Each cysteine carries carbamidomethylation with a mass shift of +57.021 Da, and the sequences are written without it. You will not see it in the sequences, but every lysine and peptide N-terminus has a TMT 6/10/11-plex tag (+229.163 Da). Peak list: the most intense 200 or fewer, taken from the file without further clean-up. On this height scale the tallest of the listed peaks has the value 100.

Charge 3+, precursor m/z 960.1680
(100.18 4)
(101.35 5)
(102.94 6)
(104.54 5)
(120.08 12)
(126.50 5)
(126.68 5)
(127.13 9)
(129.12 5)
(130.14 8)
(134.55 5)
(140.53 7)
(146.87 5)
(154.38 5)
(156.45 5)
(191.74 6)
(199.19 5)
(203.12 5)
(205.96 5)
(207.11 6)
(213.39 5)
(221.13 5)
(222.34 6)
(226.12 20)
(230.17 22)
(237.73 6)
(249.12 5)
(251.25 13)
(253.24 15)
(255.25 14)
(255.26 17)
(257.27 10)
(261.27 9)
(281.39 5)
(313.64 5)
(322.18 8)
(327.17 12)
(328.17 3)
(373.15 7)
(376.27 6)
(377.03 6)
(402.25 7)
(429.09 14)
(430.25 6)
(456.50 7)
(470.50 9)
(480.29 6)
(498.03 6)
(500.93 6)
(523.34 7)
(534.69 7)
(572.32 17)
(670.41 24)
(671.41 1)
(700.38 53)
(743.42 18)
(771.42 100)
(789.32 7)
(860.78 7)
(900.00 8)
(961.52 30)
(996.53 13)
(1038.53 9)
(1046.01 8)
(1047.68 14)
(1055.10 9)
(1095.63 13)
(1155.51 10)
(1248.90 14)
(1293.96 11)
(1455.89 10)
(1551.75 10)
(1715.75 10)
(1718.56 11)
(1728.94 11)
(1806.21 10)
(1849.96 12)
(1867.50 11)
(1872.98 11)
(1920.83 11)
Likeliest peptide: AEAAAGAPQM[Oxidation]SFTFASPTQVFFK 85%
Modifications: oxidation on M10 | Elemental formula: C127[13C]8H202N28[15N]2O37S | Calculated monoisotopic mass: 2877.4777 Da | Mass error: +1.6 ppm | Intensity explained: 42% | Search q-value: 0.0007 | Protein: ATP synthase F(1) complex subunit delta, mitochondrial (A0A3Q2E3D0) | Species: Cyprinodon variegatus | Specificity: one end was not made by the enzyme | Order not shown by the fragments: A1-E2, A5-G6, P8-Q9, M10-S16, P17-V20
Assignments:
120.08 → Imm-F
127.13 → tag reporter
129.12 → tag reporter
130.14 → tag reporter
226.12 → internal GAP
230.17 → tag ion
327.17 → internal PTQ
328.17 → internal PTQ M+1
373.15 → internal PQM[Oxidation]
376.27 → y1
402.25 → a2
430.25 → b2
523.34 → y2
572.32 → b4
670.41 → y3
671.41 → y3 M+1
700.38 → b6
743.42 → a7
771.42 → b7
996.53 → b9
1095.63 → y7

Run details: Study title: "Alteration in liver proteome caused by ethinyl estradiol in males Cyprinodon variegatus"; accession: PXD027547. Origin (species): Cyprinodon variegatus. Experimental condition: run type: fraction series; material: liver; sex: male; TMT mix: 5 ethinyl estradiol 100 ng/L pools and 5 solvent control (DMSO) pools; time: 7 days exposure. Proteins were proteolysed with trypsin. Measurements were performed with LTQ Orbitrap Elite as the instrument.